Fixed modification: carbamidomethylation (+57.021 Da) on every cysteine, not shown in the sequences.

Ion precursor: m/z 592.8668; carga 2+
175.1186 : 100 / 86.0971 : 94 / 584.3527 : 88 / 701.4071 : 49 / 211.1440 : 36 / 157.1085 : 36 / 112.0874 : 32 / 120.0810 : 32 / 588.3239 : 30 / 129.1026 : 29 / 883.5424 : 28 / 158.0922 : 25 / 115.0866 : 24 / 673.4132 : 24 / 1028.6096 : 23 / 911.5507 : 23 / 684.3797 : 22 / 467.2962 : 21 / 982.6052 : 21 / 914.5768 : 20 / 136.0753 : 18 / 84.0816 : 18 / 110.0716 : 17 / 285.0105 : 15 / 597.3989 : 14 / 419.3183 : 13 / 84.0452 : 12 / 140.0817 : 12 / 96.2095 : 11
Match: RNGFLLPLVR
How sure: very high, 99%
Other candidates: none
Precursor error: +0.1 ppm
Intensity explained: 78%
Backbone bonds with an ion: 6 of 9
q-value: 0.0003
Protein match: Eosinophil peroxidase (Epx, D3ZSY4)
Location: 192-201
Measured neutral mass: 1183.719 Da
Assignments: 86.0971: Imm-L/I; 112.0874: Imm-R-NH3; 120.0810: Imm-F; 157.1085: y1-H2O+; 158.0922: y1-NH3+; 175.1186: y1+; 211.1440: internal LP; 467.2962: y4-NH3+; 584.3527: precursor-NH3++; 588.3239: b5+; 597.3989: y5+; 673.4132: a6+; 684.3797: b6-NH3+; 701.4071: b6+; 883.5424: a8+; 911.5507: b8+; 914.5768: y8+; 1028.6096: y9+

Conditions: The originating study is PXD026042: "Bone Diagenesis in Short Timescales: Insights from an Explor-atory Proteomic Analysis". Sample from Rattus rattus. Experimental condition: material: limb bone; extract: acid-insoluble guanidine hydrochloride extract. Digestion enzyme: trypsin. Instrument | Q Exactive HF.